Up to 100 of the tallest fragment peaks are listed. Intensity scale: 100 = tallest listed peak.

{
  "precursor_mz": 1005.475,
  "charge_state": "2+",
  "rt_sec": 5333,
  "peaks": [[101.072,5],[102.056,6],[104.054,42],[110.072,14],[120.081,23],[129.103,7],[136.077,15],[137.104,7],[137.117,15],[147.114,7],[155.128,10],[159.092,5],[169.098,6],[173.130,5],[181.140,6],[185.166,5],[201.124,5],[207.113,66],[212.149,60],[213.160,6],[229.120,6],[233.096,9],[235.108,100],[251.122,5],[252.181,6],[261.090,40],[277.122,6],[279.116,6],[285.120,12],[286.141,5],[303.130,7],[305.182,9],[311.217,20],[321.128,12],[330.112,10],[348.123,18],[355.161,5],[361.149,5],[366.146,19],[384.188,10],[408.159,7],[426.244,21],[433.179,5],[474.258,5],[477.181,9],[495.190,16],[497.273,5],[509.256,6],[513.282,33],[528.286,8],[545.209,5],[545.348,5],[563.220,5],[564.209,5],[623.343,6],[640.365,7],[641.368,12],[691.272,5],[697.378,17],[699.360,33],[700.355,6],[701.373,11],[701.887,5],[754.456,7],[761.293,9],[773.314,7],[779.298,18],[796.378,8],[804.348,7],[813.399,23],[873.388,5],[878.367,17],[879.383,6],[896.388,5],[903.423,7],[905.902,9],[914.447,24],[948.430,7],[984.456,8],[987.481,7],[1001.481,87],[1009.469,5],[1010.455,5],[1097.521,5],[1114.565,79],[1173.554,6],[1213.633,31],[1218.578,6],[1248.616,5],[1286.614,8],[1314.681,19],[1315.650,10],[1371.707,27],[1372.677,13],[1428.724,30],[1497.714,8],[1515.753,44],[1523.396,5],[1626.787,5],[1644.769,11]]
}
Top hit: SFMESGGTVLSTNWSDVGK(+8.01)
P(correct): 99%
Mods: a heavy SILAC label on K19
Theoretical neutral mass: 2008.9292 Da
Intensity explained: 73%
Bond coverage: 17 of 18
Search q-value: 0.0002
Protein match: Protein SGT1 homolog (SUGT1, Q9Y2Z0)
Residues: 331-349
Measured neutral mass: 2008.935 Da
Order not shown by the fragments: S1-F2
Matched peaks: 102.056 -> Imm-E | 104.054 -> Imm-M | 120.081 -> Imm-F | 137.117 -> y1-H2O+ | 155.128 -> y1+ | 159.092 -> Imm-W | 173.130 -> internal TV-CO | 185.166 -> internal VL-CO | 201.124 -> internal TV | 207.113 -> a2+ | 212.149 -> y2+ | 213.160 -> internal VL | 233.096 -> internal ME-CO | 235.108 -> b2+ | 251.122 -> internal FM-CO | 261.090 -> internal ME | 279.116 -> internal FM | 285.120 -> internal STN-H2O | 303.130 -> internal STN | 311.217 -> y3+ | 330.112 -> internal MES-H2O | 348.123 -> internal MES | 366.146 -> b3+ | 408.159 -> internal FME | 426.244 -> y4+ | 477.181 -> b4-H2O+ | 495.190 -> b4+ | 513.282 -> y5+ | 564.209 -> b5-H2O+ | 699.360 -> y6+ | 779.298 -> b8-H2O+ | 796.378 -> y7-NH3+ | 813.399 -> y7+ | 878.367 -> b9-H2O+ | 896.388 -> b9+ | 914.447 -> y8+ | 984.456 -> y9-NH3+ | 1001.481 -> y9+ | 1009.469 -> b10+ | 1114.565 -> y10+ | 1213.633 -> y11+ | 1314.681 -> y12+ | 1371.707 -> y13+ | 1428.724 -> y14+ | 1515.753 -> y15+ | 1626.787 -> y16-H2O+

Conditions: The sample analysed here came from Homo sapiens. Sample conditions: strain: SNU-16; material: cells; health: stomach cancer; fraction: fraction 6. Protease used: trypsin. Fragmentation was carried out by HCD, with Q Exactive as the instrument.